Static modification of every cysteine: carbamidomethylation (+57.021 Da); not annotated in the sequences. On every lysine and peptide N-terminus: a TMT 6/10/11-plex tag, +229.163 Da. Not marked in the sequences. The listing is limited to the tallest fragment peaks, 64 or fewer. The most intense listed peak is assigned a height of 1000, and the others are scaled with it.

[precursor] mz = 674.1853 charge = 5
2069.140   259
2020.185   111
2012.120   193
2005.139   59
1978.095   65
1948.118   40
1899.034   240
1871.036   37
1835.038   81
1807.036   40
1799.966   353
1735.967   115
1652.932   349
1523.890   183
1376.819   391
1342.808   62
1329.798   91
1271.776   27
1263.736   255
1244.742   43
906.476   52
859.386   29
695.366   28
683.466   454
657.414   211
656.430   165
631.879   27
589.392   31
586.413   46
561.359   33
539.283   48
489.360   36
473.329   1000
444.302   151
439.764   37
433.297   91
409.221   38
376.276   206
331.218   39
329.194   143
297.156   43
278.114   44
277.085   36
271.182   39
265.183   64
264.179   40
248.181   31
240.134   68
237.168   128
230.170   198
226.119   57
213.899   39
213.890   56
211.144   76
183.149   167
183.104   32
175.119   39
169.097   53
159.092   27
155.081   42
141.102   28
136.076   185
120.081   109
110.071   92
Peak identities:
- 120.081: immonium F
- 136.076: immonium Y
- 141.102: internal PA-CO
- 155.081: internal GP
- 169.097: internal PA
- 183.149: internal IP-CO
- 211.144: internal IP
- 226.119: internal GPA
- 230.170: cleaved tag
- 237.168: y2++
- 240.134: internal PAA
- 277.085: internal EM(+15.99)
- 278.114: internal YN
- 297.156: internal GPAA
- 331.218: b1
- 376.276: y1
- 444.302: b2
- 473.329: y2
- 586.413: y3
- 683.466: y4
- 906.476: b6
- 1263.736: b7
- 1376.819: b8
- 1523.890: b9
- 1652.932: b10
- 1735.967: b11-CH4SO
- 1799.966: b11
- 1835.038: b12-CH4SO
- 1871.036: a12
- 1899.034: b12
- 1948.118: b13-CH4SO
- 2005.139: b14-CH4SO
- 2012.120: b13
- 2069.140: b14
Sequences that fit: {"TIPYSDKLFEM(+15.99)VLGPAAYNVPLPK": "99%"}
Modifications: oxidation on M11 | Elemental formula: C150[13C]12H255N30[15N]3O41S | Theoretical neutral mass: 3365.8918 Da | Error: -0.5 ppm | Cleavages seen: 15 of 23 | Source protein: MICOS complex subunit MIC60 (IMMT, Q16891) | Protein positions: 78-101 | Taxon: Homo sapiens | Observed mass: 3365.890 Da | Order taken from the database: P3-D6, P15-V20

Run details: The sample was sourced from Homo sapiens. The sample: material: esophageal biopsy; multiplexed: Barrett's esophagus, paired adjacent normal and non-Barrett's control biopsies. Protease used: trypsin. The mass spectrometer was Q Exactive HF-X. Peaks come from MaxQuant's processed lists, in which most multiply charged fragments are given as 1+.